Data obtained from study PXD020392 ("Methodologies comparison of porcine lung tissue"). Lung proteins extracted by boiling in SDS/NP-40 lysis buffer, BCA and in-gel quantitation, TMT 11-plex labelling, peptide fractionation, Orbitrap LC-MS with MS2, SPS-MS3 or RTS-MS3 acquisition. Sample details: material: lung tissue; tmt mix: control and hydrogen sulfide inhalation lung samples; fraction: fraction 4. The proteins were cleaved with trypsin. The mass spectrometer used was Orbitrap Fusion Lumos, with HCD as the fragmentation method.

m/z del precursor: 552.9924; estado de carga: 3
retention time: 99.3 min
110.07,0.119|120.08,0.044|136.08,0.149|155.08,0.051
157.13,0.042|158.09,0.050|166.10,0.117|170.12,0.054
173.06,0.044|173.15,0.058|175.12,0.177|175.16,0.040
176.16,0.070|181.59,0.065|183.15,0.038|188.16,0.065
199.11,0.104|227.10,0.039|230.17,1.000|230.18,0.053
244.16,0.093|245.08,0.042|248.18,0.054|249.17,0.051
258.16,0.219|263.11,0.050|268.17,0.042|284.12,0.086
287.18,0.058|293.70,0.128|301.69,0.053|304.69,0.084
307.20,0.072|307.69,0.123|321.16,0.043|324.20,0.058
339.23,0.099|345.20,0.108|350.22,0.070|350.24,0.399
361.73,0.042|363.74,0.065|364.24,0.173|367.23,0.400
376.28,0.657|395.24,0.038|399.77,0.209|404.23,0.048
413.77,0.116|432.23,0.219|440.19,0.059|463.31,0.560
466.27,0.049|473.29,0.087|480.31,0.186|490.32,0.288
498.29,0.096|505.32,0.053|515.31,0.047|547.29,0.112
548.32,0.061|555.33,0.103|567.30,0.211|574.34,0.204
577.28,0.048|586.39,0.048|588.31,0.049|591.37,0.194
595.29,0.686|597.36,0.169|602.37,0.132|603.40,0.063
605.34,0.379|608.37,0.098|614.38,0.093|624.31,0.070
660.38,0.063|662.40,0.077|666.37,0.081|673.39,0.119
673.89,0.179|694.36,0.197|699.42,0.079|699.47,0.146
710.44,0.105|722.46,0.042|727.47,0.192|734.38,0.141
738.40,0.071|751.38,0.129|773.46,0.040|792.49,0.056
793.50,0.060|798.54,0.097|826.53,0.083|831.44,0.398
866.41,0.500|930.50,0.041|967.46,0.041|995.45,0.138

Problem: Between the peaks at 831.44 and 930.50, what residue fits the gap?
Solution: Gap of 99.06 observed, consistent with residue mass 99.07 for valine (V).

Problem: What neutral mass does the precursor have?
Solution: Neutral mass = 3 × (m/z − 1.00728) = 1655.955 Da.

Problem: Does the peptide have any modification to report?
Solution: Yes, report a TMT 6/10/11-plex tag on the N-terminus.

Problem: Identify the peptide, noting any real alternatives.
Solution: (+229.16)-REVLVPEGPLYR, probability 99%

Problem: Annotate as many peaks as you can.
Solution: {"230.17": "cleaved tag", "831.44": "y7", "605.34": "y5", "258.16": "b2++", "727.47": "b4", "175.12": "y1", "364.24": "b4++", "597.36": "b3-NH3", "136.08": "Y immonium", "699.47": "a4", "734.38": "y6", "307.69": "b3++", "413.77": "b5++", "710.44": "b4-NH3", "555.33": "b8++", "798.54": "a5", "498.29": "b2-NH3", "614.38": "b3", "284.12": "int(PEG)", "826.53": "b5", "548.32": "y4", "158.09": "y1-NH3", "588.31": "y5-NH3", "586.39": "a3", "515.31": "b2", "321.16": "y2-NH3", "268.17": "int(GPL)", "930.50": "y8"}

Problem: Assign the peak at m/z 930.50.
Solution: The ion at m/z 930.50 is y8, corresponding to the last 8 residues (VPEGPLYR), charge 1+.

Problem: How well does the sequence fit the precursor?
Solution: Calculated m/z: 552.9927; error: -0.5 ppm.

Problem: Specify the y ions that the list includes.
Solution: y1, y4, y5, y6, y7 and y8.